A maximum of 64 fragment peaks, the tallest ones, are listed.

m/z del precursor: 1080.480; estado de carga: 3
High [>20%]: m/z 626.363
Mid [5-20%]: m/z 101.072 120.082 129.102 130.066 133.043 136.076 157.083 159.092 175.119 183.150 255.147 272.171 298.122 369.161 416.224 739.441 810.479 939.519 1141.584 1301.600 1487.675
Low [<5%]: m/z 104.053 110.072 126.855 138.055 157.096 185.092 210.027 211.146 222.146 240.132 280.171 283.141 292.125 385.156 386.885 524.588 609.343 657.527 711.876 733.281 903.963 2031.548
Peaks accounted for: y(6) (626.363) | y(2) (272.171) | y(11) (1141.584) | y(7) (739.441) | y(9) (939.519) | y(4) (416.224) | y(8) (810.479) | a(2) (129.102) | y(1) (175.119) | Q immonium (101.072) | y(12) (1301.600) | W immonium (159.092) | y(2)-NH3 (255.147) | y(13) (1487.675) | C(cam) immonium (133.043) | y(6)-NH3 (609.343) | internal SP (185.092) | M immonium (104.053) | b(2) (157.096)
Putative peptide: GVSSC[Carbamidomethyl]QQC[Carbamidomethyl]LAVSPM[Oxidation]C[Carbamidomethyl]AWC[Carbamidomethyl]SDEALPLGSPR (confidence 90%)
Formula: C132H211N39O46S5
Share of listed intensity explained: 70%
From protein: Integrin beta-3 (ITGB3, P05106)
Position in protein: 35-63
Residues whose order the peaks leave open: G1-V2, S3-A16, S19-D20, P24-L25, G26-S27

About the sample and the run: This one is from Homo sapiens. Experimental condition: material: peripheral blood mononuclear cells; treatment: inflammatory stimulation; extract: cytoplasmic protein fraction; method: Q Exactive, shotgun LC-MS/MS. Proteolysis: trypsin. The spectra were recorded with HCD fragmentation.